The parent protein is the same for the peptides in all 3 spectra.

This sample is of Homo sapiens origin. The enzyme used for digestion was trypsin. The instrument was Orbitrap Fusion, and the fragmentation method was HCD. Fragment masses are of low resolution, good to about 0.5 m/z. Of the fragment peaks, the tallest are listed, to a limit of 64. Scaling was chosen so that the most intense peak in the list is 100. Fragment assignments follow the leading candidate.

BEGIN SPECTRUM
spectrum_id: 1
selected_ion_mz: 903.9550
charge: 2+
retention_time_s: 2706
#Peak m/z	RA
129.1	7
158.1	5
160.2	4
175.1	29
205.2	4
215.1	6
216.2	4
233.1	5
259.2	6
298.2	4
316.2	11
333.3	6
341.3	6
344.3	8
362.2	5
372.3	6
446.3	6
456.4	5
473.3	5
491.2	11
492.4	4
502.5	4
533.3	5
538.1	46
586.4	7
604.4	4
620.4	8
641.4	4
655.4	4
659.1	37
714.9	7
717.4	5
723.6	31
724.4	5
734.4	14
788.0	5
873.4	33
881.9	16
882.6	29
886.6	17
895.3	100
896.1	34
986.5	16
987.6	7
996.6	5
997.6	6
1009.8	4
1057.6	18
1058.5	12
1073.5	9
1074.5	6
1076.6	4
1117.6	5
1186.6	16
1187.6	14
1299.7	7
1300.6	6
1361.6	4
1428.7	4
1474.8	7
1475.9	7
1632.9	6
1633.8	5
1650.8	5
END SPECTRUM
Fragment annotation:
y1 +R	175.1
y3 +GT	333.3
y4 +L	446.3
y5 +S	533.3
y6 +S	620.4
y7 +N	734.4
y9^2 +LR	502.5
y10^2 +A	538.1
y12^2 +LE	659.1
y13^2 +E	723.6
y14^2 +E	788.0
b2 +MT	233.1
b3 +E	362.2
b4 +E	491.2
b5 +L	604.4
b9	1073.5
b10 +N	1187.6
b12 +SS	1361.6
b13 +L	1474.8
b15 +GT	1632.9
y1-NH3	158.1
y2-NH3	259.2
y3-NH3	316.2
y7-NH3	717.4
y8-NH3	873.4
y9-NH3	986.5
y10-NH3	1057.6
y11-NH3	1186.6
y12-NH3	1299.7
y13-NH3	1428.7
b2-H2O	215.1
b3-H2O	344.3
b4-H2O	473.3
b5-H2O	586.4
a2	205.2
p-H2O^2	895.3
b4 13C	492.4
y9-NH3 13C	987.6
y10-NH3 13C	1058.5
y12-NH3 13C	1300.6
b13 13C	1475.9
b15 13C	1633.8
Best hit: MTEELEALRNSSLGTR, confident

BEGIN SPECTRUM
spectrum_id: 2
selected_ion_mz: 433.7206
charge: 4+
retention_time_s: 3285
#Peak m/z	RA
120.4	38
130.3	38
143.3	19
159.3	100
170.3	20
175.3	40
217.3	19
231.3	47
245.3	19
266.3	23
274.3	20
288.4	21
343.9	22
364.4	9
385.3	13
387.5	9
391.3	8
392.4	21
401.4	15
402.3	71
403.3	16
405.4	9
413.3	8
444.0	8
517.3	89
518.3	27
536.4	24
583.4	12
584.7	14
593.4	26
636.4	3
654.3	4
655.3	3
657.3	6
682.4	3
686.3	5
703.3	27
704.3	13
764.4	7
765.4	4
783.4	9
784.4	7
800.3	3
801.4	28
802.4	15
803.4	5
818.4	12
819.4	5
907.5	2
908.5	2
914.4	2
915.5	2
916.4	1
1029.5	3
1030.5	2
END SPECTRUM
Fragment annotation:
y1 +R	175.3
y2 +I	288.4
y3 +N	402.3
y4 +D	517.3
y5 +W	703.3
y6 +D	818.4
b2 +KH	266.3
b5 +PFF	657.3
b7^2 +SG	401.4
b9 +ID	1029.5
y3-NH3	385.3
y5-NH3	686.3
y6-H2O	800.3
b7-H2O	783.4
b7-H2O^2	392.4
b7 or y6-NH3	801.4
imm F	120.4
imm W	159.3
y3 13C	403.3
y4 13C	518.3
y5 13C	704.3
y6 13C	819.4
b9 13C	1030.5
Best hit: KHPFFSGIDWDNIR, confident

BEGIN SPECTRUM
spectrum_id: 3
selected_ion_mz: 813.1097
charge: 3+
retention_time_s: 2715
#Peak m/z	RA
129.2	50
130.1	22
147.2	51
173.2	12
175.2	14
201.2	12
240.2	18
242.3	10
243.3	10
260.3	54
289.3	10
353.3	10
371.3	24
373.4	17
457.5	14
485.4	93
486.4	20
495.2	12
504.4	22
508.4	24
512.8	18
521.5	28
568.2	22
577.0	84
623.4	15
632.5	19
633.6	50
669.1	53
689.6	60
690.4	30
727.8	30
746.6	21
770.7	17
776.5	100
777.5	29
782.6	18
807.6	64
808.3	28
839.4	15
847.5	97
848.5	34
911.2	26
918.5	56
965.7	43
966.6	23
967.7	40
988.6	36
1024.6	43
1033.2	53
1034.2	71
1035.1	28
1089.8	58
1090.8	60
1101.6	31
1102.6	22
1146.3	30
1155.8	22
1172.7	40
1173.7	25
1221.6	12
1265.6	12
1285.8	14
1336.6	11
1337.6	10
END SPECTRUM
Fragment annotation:
y1 +K	147.2
y2 +L	260.3
y3 +I	373.4
y4 +M	504.4
y6 +EI	746.6
y8 +NK	988.6
y9 +L	1101.6
y10 +A	1172.7
y11 +L	1285.8
y17^2	965.7
y18^2 +H	1034.2
y19^2 +L	1090.8
y19^3	727.8
y20^3 +E	770.7
b3 +KEL	371.3
b4 +H	508.4
b5 +D	623.4
b7 +SE	839.4
b9^2 +GQ	512.8
b11 +QL	1265.6
b11^2	633.6
b12 +A	1336.6
b12^2	669.1
b14^2 +LN	782.6
b16^2 +KE	911.2
b17^2 +I	967.7
b18^2 +M	1033.2
b19^2 +I	1089.8
y1-H2O	129.2
y2-H2O	242.3
b2-H2O	240.2
b3-H2O	353.3
b10^2 or y15^3	577.0
b20^2 or y20-H2O^2	1146.3
y9 13C	1102.6
y10 13C	1173.7
b12 13C	1337.6
Best hit: KELHDSEGQQLALNKEIMILK, confident

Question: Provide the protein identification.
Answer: Serine/threonine-protein kinase MRCK alpha (CDC42BPA, Q5VT25).